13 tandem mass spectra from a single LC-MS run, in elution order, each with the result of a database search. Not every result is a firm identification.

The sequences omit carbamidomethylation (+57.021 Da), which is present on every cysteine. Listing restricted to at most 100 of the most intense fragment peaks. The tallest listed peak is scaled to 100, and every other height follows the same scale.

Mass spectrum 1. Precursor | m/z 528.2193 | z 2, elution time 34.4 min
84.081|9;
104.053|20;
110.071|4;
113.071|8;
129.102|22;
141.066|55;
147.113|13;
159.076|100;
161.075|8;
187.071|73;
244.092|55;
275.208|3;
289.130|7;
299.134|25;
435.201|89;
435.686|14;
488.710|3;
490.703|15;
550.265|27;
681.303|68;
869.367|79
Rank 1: GEGMMDCKK (confidence 0.99)
Explained intensity: 70%
Cleavages seen: 6 of 8
From protein: Elongation factor Ts (tsf, Q88MH9)
Location: 17-25
Species: Pseudomonas putida
Termini: one end was not made by the enzyme
Assignments: 147.113 [y1 +K], 275.208 [y2 +K], 550.265 [y4 +DC], 681.303 [y5 +M], 869.367 [y7 +GM], 187.071 [b2 +GE], 244.092 [b3 +G], 129.102 [y1-H2O], 490.703 [y8-H2O²⁺], 159.076 [a2], 289.130 [internal CK], 84.081 [immonium K-NH3], 104.053 [immonium M]

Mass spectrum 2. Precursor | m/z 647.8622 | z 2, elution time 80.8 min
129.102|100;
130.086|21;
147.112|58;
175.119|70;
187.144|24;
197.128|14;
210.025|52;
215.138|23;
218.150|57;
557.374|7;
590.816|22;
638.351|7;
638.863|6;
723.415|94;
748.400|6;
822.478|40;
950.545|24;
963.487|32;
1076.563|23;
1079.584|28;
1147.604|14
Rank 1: LTYRVDNTLAK at M+1 (confidence 0.99)
Explained intensity: 59%
Cleavages seen: 6 of 10
From protein: Type VI secretion protein (PP_3100, Q88I99)
Location: 93-103
Species: Pseudomonas putida
Assignments: 147.112 [y1 +K], 218.150 [y2 +A], 1079.584 [y9], 590.816 [y10²⁺ +T], 215.138 [b2 +LT], 748.400 [b6], 963.487 [b8 +NT], 1076.563 [b9 +L], 1147.604 [b10 +A], 129.102 [y1-H2O], 130.086 [y1-NH3], 197.128 [b2-H2O], 187.144 [a2], 638.351 [parent-H2O²⁺]

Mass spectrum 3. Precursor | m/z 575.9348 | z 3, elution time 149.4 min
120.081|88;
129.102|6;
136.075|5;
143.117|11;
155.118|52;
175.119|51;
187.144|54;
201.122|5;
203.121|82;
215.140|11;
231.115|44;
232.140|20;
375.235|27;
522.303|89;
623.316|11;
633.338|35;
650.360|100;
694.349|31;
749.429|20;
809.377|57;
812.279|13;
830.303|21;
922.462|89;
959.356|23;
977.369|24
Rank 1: M[Oxidation]AEHDETFVQFSLR (confidence 0.50) or MTEHDESFVQFSLR (confidence 0.40)
More than one peptide fits the precursor and some of the fragments.
Assignments for the leading candidate: 175.119 [y1 +R], 375.235 [y3 +SL], 522.303 [y4 +F], 650.360 [y5 +Q], 749.429 [y6 +V], 830.303 [b7], 977.369 [b8 +F], 633.338 [y5-NH3], 812.279 [b7-H2O], 959.356 [b8-H2O], 201.122 [internal SL], 120.081 [immonium F]

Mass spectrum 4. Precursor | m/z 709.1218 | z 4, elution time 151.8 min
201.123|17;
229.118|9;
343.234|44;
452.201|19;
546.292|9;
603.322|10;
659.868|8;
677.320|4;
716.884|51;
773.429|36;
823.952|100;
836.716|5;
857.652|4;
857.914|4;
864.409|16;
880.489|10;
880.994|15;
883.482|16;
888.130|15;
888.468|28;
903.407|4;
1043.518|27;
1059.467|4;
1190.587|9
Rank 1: AVPSGFNQGNTLTLNLNRPDFTTAKR at M+1 (confidence 0.45) or AVPSGFN[Deamidated]QGNTLTLNLNRPDFTTAKR (confidence 0.20) or AVPSGFNQGN[Deamidated]TLTLNLNRPDFTTAKR (confidence 0.20) or AVPSGFNQ[Deamidated]GNTLTLNLNRPDFTTAKR (confidence 0.05)
The 1 Da shift has two readings: isotope or deamidation.
From protein: Flagellar P-ring protein (flgI, Q88ES0)
Location: 179-204
Species: Pseudomonas putida
Assignments for the leading candidate: 546.292 [y9²⁺], 603.322 [y10²⁺ +N], 659.868 [y11²⁺ +L], 716.884 [y12²⁺ +N], 773.429 [y13²⁺ +L], 823.952 [y14²⁺ +T], 880.489 [y15²⁺ +L], 888.130 [y24³⁺], 880.994 [y15²⁺ M+1], 888.468 [y24³⁺ M+1]

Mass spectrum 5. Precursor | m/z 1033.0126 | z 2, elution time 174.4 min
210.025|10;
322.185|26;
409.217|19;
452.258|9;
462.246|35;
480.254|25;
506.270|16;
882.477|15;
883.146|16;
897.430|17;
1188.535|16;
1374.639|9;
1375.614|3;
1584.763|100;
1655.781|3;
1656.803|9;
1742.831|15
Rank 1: LAHSAPLWGAYPMYPAYR at M+1 (confidence 0.90)
Explained intensity: 85%
Cleavages seen: 8 of 17
From protein: Cytochrome c family protein (PP_3822, Q88GA3)
Location: 91-108
Species: Pseudomonas putida
Assignments: 506.270 [y4], 897.430 [y7 +PMY], 1188.535 [y10 +GAY], 1374.639 [y11 +W], 1584.763 [y13 +PL], 1742.831 [y15 +SA], 322.185 [b3 +LAH], 409.217 [b4 +S], 480.254 [b5 +A], 1655.781 [b15], 462.246 [b5-H2O], 452.258 [a5]

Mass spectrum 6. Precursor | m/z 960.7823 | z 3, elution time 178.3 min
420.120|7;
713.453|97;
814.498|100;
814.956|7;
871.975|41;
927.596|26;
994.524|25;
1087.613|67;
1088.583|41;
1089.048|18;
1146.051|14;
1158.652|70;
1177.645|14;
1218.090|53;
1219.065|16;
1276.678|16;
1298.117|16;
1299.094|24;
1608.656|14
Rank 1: EGVCGSDGMNMNGKN[Deamidated]GLACITPLSAVVK (confidence 0.75) or EGVCGSDGMNMN[Deamidated]GKNGLACITPLSAVVK (confidence 0.10)
The site of the modification is ambiguous.
From protein: Succinate dehydrogenase iron-sulfur subunit (sdhB, Q88FA8)
Location: 55-82
Species: Pseudomonas putida
Assignments for the leading candidate: 713.453 [y7], 814.498 [y8 +T], 927.596 [y9 +I], 1087.613 [y10 +C], 1158.652 [y11 +A], 814.956 [y16²⁺], 871.975 [y17²⁺ +N], 994.524 [y19²⁺ +NM], 1146.051 [y22²⁺ +DGM], 1218.090 [y24²⁺ +GS], 1298.117 [y25²⁺ +C], 420.120 [internal CGSD]

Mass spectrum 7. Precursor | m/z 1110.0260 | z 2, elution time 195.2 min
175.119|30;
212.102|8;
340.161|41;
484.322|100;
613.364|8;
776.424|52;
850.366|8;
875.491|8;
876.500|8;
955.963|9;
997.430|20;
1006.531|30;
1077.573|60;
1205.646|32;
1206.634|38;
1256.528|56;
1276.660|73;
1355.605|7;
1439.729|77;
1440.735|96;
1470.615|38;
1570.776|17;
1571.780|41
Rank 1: GYSPNQMYAQAMVYEPLVR at M+2 (confidence 0.75) or GYSPN[Deamidated]QMYAQAMVYEPLVR at M+1 (confidence 0.20)
The 1 Da shift has two readings: isotope or deamidation.
From protein: Nickel ABC transporter periplasmic binding protein (nikA, Q88HL4)
Location: 51-69
Species: Pseudomonas putida
Assignments for the leading candidate: 175.119 [y1 +R], 484.322 [y4 +PLV], 613.364 [y5 +E], 776.424 [y6 +Y], 875.491 [y7 +V], 1006.531 [y8 +M], 1077.573 [y9 +A], 1205.646 [y10 +Q], 1276.660 [y11 +A], 1439.729 [y12 +Y], 1570.776 [y13 +M], 212.102 [internal PN], 340.161 [internal PNQ], 876.500 [y7 M+1], 1440.735 [y12 M+1], 1571.780 [y13 M+1]

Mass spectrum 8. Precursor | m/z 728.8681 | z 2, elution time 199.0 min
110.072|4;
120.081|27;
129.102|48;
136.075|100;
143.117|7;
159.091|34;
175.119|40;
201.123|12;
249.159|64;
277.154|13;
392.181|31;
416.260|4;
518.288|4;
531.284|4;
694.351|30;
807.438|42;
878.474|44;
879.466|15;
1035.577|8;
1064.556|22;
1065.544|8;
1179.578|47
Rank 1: YLDWALYDQLR at M+1 (confidence 0.99)
Explained intensity: 78%
Cleavages seen: 8 of 10
From protein: Metalloprotease, insulinase family (PP_0144, Q88RI5)
Location: 289-299
Species: Pseudomonas putida
Assignments: 175.119 [y1 +R], 416.260 [y3 +QL], 531.284 [y4 +D], 694.351 [y5 +Y], 807.438 [y6 +L], 878.474 [y7 +A], 1064.556 [y8 +W], 1179.578 [y9 +D], 277.154 [b2 +YL], 392.181 [b3 +D], 249.159 [a2], 136.075 [immonium Y], 159.091 [immonium W]

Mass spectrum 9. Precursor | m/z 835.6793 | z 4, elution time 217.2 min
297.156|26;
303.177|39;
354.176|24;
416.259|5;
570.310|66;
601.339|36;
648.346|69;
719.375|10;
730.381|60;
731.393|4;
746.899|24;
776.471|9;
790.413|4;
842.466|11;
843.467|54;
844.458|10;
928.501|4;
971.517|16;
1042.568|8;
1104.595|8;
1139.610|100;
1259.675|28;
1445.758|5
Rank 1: LAILDLHPTGPMWGEGASPAGGAPAQLENAIGAR at M+1 (confidence 0.90)
Explained intensity: 81%
Cleavages seen: 13 of 33
From protein: tRNA pseudouridine synthase D (truD, Q88MF2)
Location: 248-281
Species: Pseudomonas putida
Assignments: 303.177 [y3 +GAR], 416.259 [y4 +I], 601.339 [y6 +NA], 730.381 [y7 +E], 843.467 [y8 +L], 971.517 [y9 +Q], 1042.568 [y10 +A], 1139.610 [y11 +P], 570.310 [y11²⁺], 746.899 [y16²⁺], 790.413 [y17²⁺ +S], 776.471 [b7], 1259.675 [b12], 1445.758 [b13 +W], 297.156 [internal PAQ], 354.176 [internal PAGGA]

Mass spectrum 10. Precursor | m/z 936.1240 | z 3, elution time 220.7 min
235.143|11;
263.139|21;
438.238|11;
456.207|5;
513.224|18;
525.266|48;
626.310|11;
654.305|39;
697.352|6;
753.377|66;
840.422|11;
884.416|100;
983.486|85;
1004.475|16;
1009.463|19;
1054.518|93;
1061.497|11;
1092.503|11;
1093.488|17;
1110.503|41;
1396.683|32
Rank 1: YVVENFQETP[Oxidation]SVGDGLAVMVESYQK at M+1 (confidence 0.90)
Explained intensity: 88%
Cleavages seen: 11 of 24
From protein: Outer membrane protein assembly factor BamD (bamD, Q88Q73)
Location: 199-223
Species: Pseudomonas putida
Assignments: 438.238 [y3 +YQK], 525.266 [y4 +S], 654.305 [y5 +E], 753.377 [y6 +V], 884.416 [y7 +M], 983.486 [y8 +V], 1054.518 [y9 +A], 1396.683 [y13], 263.139 [b2 +YV], 1009.463 [b8], 1110.503 [b9 +T], 1092.503 [b9-H2O], 1093.488 [b9-NH3], 235.143 [a2]

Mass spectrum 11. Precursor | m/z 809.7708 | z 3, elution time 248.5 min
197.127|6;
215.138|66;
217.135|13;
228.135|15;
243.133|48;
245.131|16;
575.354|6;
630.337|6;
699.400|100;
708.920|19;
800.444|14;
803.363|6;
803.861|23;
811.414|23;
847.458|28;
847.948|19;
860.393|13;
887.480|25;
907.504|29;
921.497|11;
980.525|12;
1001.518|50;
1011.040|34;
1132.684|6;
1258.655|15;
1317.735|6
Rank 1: EIYPPGPLIFNALNSTPLDQVK at M+1 (confidence 0.90)
Explained intensity: 64%
Cleavages seen: 8 of 21
From protein: Uracil-DNA glycosylase (ung, Q88N05)
Location: 42-63
Species: Pseudomonas putida
Assignments: 245.131 [y4²⁺], 699.400 [y6 +PL], 800.444 [y7 +T], 887.480 [y8 +S], 1001.518 [y9 +N], 1011.040 [y19²⁺], 243.133 [b2 +EI], 980.525 [b9], 215.138 [a2], 228.135 [internal LN], 575.354 [internal PPGPLI]

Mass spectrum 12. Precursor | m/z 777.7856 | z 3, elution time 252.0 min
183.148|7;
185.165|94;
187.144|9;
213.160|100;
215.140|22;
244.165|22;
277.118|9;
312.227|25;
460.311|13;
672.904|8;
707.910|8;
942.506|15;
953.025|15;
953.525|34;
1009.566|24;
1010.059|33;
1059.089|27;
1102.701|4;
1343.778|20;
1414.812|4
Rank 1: VLVIDDFLAN[Deamidated]GKASQALISIIK at M+2 (confidence 0.80)
Assignments: 187.144 [y3²⁺ +IIK], 460.311 [y4 +S], 1343.778 [y13], 1414.812 [y14 +A], 707.910 [y14²⁺], 953.025 [y18²⁺], 1009.566 [y19²⁺ +I], 1059.089 [y20²⁺ +V], 213.160 [b2 +VL], 312.227 [b3 +V], 185.165 [a2], 953.525 [y18²⁺ M+1], 1010.059 [y19²⁺ M+1]

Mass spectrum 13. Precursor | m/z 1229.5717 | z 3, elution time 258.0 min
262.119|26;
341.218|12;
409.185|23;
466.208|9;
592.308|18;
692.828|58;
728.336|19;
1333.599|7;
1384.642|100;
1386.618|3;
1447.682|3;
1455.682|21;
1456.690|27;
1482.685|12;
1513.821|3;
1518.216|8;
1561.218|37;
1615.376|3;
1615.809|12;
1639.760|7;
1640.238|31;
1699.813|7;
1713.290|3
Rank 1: NFFGVSAAQVSQ[Deamidated]DLTEYEMIAPGNFVYDSDSKR (confidence 0.70) or NFFGVSAAQ[Deamidated]VSQDLTEYEMIAPGNFVYDSDSKR (confidence 0.05)
The site of the modification is ambiguous.
Assignments for the leading candidate: 592.308 [y5], 1384.642 [y12], 692.828 [y12²⁺], 1455.682 [y13 +A], 728.336 [y13²⁺], 1699.813 [y15 +MI], 1333.599 [y23²⁺], 1482.685 [y26²⁺ +AQV], 1518.216 [y27²⁺ +A], 1639.760 [y30²⁺ +GVS], 1713.290 [y31²⁺ +F], 262.119 [b2 +NF], 409.185 [b3 +F], 466.208 [b4 +G], 1447.682 [b14-H2O], 1456.690 [y13 M+1]

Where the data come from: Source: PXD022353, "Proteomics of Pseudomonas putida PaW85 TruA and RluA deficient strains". Material from Pseudomonas putida KT2440 was analysed. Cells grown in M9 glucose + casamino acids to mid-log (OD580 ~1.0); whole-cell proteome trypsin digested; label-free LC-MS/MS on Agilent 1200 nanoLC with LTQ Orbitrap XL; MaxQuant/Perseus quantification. Recorded for this sample: strain: PaW85 (KT2440 isogenic); material: whole cells; genotype: rluA deletion; medium: M9 glucose + casamino acids; time: mid-log phase. The digestion used trypsin. Recorded on LTQ Orbitrap XL.